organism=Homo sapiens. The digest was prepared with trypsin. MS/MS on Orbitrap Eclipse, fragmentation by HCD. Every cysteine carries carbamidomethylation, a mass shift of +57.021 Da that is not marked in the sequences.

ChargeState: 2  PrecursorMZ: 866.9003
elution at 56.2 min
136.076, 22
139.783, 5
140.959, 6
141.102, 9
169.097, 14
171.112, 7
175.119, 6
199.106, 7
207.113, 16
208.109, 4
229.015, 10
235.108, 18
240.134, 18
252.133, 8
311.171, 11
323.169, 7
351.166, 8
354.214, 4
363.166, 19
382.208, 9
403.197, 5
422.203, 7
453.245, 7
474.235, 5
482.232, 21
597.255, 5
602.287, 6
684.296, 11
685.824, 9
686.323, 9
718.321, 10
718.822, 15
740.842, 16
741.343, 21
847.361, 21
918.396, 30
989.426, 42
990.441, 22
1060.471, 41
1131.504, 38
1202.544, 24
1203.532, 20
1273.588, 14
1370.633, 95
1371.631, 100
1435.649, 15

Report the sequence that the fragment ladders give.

From precursor m/z 866.9003 and charge 2+, the neutral mass comes to 1731.786 Da.

Take water plus a proton (19.018) as the start and read the y series from the C-terminus:
y1 175.119: +156.101 = R
y? 482.232: +307.113 = possibly C(+57.02) + F (order not shown)
y? 597.255: +115.023 = D
y? 684.296: +87.041 = S
y? 847.361: +163.065 = Y
y? 918.396: +71.035 = A
y? 989.426: +71.030 = A
y? 1060.471: +71.045 = A
y? 1131.504: +71.033 = A
y? 1202.544: +71.040 = A
y? 1273.588: +71.044 = A
y? 1370.633: +97.045 = P
Last y ion to whole peptide (MH+): 362.16 = an unread stretch

b series, N-terminal residue first, counted from a proton (1.007):
b2 235.108: +234.101 = possibly A + Y, or F + S, or H + P (order not shown)
b3 363.166: +128.058 = Q
b? 602.287: +239.121 = an unread stretch

Partial sequence: {234.101}QPAAAAAAYSD{307.113}R.

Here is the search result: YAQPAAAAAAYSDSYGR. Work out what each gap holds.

The gap of 234.101 is YA, calculated 234.100.
The gap of 307.113 is SYG, calculated 307.117.
Calculated mass 1731.785 Da; observed 1731.786 Da.

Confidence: very strong
Peaks accounted for:
136.08 → imm(Y)
141.10 → int PA-CO
169.10 → int PA
175.12 → y1
207.11 → a2
235.11 → b2
240.13 → int PAA
311.17 → int PAAA
363.17 → b3
382.21 → int PAAAA
453.25 → int PAAAAA
482.23 → y4
597.26 → y5
602.29 → b6
684.30 → y6
685.82 → y14(2+)
686.32 → y14(2+) iso1
740.84 → y15-H2O(2+)
741.34 → y15-NH3(2+)
847.36 → y7
918.40 → y8
989.43 → y9
1060.47 → y10
1131.50 → y11
1202.54 → y12
1273.59 → y13
1370.63 → y14
1371.63 → y14 iso1